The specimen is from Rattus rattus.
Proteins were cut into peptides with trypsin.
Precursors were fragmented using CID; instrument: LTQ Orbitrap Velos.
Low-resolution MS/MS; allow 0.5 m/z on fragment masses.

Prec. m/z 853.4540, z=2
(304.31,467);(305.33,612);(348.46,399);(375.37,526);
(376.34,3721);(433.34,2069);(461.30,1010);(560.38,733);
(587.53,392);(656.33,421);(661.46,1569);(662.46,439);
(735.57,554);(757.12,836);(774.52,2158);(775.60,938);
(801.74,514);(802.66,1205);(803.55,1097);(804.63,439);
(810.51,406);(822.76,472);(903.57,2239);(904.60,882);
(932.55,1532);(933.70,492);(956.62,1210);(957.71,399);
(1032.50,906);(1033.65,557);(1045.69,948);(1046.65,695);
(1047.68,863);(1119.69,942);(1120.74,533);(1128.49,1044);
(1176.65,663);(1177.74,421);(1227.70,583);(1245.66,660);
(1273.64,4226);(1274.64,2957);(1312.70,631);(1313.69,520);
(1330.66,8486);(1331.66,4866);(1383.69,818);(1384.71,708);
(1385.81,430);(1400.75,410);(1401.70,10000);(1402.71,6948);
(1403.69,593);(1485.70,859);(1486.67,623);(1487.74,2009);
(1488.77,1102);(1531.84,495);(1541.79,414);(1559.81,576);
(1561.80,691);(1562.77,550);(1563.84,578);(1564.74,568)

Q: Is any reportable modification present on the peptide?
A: Affirmative: an iTRAQ 8-plex tag on the N-terminus.

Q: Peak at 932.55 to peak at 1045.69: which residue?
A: The gap equals 113.14 and corresponds to leucine or isoleucine (L/I), which has a residue mass of 113.08.

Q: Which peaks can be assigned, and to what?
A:
461.30  y4+
560.38  y5+ +V
661.46  y6+ +T
774.52  y7+ +L
903.57  y8+ +E
1032.50  y9+ +E
1119.69  y10+ +S
1176.65  y11+ +G
1273.64  y12+ +P
1330.66  y13+ +G
376.34  b1+ +(itraq8)-A
433.34  b2+ +G
587.53  b4+ +PG
932.55  b7+ +SEE
1045.69  b8+ +L
1245.66  b10+ +TV
1531.84  b13+ +TNA
1312.70  y13-H2O+
656.33  b5-H2O+
1227.70  b10-H2O+
348.46  a1+
662.46  y6+ isotope
775.60  y7+ isotope
904.60  y8+ isotope
933.70  b7+ isotope
1033.65  y9+ isotope
1046.65  b8+ isotope
1120.74  y10+ isotope
1177.74  y11+ isotope
1274.64  y12+ isotope
1331.66  y13+ isotope

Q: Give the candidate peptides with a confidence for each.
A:
- (itraq8)-AGPGSEELTVTNAR (prob. 99%)